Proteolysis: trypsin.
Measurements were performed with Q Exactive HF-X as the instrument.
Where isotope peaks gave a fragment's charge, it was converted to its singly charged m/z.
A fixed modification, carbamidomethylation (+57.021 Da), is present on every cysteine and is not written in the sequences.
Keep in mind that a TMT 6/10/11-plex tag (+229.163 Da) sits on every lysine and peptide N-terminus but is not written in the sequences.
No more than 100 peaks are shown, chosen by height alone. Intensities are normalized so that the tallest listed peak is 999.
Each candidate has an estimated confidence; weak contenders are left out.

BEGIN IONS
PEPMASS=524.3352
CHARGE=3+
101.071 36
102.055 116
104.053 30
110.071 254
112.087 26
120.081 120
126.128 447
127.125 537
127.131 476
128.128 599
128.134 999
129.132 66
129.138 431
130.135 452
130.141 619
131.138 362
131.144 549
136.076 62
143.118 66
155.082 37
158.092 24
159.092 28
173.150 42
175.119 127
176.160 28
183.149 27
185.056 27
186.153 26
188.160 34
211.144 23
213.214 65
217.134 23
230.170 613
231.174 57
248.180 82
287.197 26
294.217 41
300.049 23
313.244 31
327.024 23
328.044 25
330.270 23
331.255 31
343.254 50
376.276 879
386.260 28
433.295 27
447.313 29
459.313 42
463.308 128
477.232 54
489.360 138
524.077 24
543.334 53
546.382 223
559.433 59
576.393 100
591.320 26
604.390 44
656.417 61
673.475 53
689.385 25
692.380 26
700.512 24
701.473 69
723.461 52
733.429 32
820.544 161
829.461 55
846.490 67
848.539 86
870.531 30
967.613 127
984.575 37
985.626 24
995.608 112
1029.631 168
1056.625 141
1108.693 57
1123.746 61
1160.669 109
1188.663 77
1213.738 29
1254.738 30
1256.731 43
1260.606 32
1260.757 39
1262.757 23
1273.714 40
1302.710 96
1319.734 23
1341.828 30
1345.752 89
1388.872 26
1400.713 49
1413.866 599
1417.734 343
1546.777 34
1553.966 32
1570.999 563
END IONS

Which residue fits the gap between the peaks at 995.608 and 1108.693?
The gap equals 113.085 and corresponds to leucine or isoleucine (L/I), which has a residue mass of 113.084.

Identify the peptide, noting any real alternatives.
1) KNFFLSK: 99%

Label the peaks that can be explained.
128.134 (reporter) | 376.276 (y1) | 130.141 (reporter) | 230.170 (intact tag) | 128.128 (reporter) | 1570.999 (p) | 131.144 (reporter) | 127.125 (reporter) | 127.131 (reporter) | 130.135 (reporter) | 126.128 (reporter) | 129.138 (reporter) | 131.138 (reporter) | 820.544 (a3) | 463.308 (y2) | 967.613 (a4) | 120.081 (imm F) | 995.608 (b4) | 576.393 (y3) | 848.539 (b3) | 701.473 (b2) | 129.132 (reporter) | 559.433 (a1) | 1108.693 (b5) | 231.174 (intact tag isotope) | 673.475 (a2) | 723.461 (y4) | 294.217 (b1^2) | 984.575 (y6) | 870.531 (y5)

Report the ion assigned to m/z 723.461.
m/z 723.461 represents y4, namely the last 4 residues (FLSK), charge 1+.

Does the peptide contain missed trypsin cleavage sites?
1; cleavage was missed after K1.

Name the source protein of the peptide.
E3 ubiquitin-protein ligase RNF114 (RNF114, Q9Y508), residues 96 to 102.

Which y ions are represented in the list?
y1, y2, y3, y4, y5 and y6.